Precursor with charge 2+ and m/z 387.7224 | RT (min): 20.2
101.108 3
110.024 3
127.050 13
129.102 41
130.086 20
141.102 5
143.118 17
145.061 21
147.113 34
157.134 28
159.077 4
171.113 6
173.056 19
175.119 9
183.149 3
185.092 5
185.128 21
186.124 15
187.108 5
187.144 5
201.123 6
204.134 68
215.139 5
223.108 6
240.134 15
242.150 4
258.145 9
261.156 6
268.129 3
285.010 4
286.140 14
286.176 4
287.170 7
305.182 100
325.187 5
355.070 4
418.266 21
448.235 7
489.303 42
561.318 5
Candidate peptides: {"DGLAITGK": "confident"}
Modifications: none
Mass error: +2.5 ppm
Intensity explained: 85%
Measured neutral mass: 773.430 Da
Order not shown by the fragments: D1-G2
Peak assignments:
y3: 305.182
y2: 204.134
y5: 489.303
y1-H2O: 129.102
y1: 147.113
int LA-CO: 157.134
int LA: 185.128
a2: 145.061
y4: 418.266
y1-NH3: 130.086
b2: 173.056
int GL-CO: 143.118
y2-H2O: 186.124
b3: 286.140
a3: 258.145
y3-H2O: 287.170
y4-NH3(2+): 201.123
int GL: 171.113
int IT: 215.139
y2-NH3: 187.108
int IT-CO: 187.144
int TG: 159.077
int GLA: 242.150
int AIT: 286.176
imm K: 101.108
b3-H2O: 268.129

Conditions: For digestion, trypsin was used. Spectrometer: Q Exactive.